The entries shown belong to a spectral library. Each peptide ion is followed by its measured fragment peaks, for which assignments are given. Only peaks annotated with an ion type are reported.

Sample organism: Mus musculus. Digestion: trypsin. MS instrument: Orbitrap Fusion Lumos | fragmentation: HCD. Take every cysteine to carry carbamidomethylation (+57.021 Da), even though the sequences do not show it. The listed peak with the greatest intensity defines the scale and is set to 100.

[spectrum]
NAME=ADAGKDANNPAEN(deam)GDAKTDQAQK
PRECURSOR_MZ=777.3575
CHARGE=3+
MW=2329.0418
169.10 / 13 "internal PA"
186.12 / 30 "internal GK"
187.07 / 24 "b2"
257.16 / 17 "y2-H2O"
258.14 / 16 "y2-NH3"
298.14 / 19 "internal PAE"
346.21 / 18 "y3"
429.19 / 21 "b9^2"
445.24 / 13 "y8^2"
457.24 / 13 "y4-NH3"
469.21 / 18 "b10-NH3^2"
474.27 / 21 "y4"
558.25 / 17 "b6"
589.29 / 16 "y5"
690.34 / 50 "y6"
715.34 / 13 "a8"
737.35 / 26 "y14^2"
737.85 / 30 "y14^2 isotope"
743.34 / 23 "b8"
771.35 / 20 "parent-H2O^3"
818.43 / 15 "y7"
840.35 / 32 "b9-NH3"
857.38 / 100 "b9"
889.47 / 24 "y8"
1061.53 / 27 "y10"
1158.54 / 15 "y11-H2O"
1176.55 / 51 "y11"
1287.59 / 21 "y12-H2O"
1305.59 / 30 "y12"
Confidence: near certain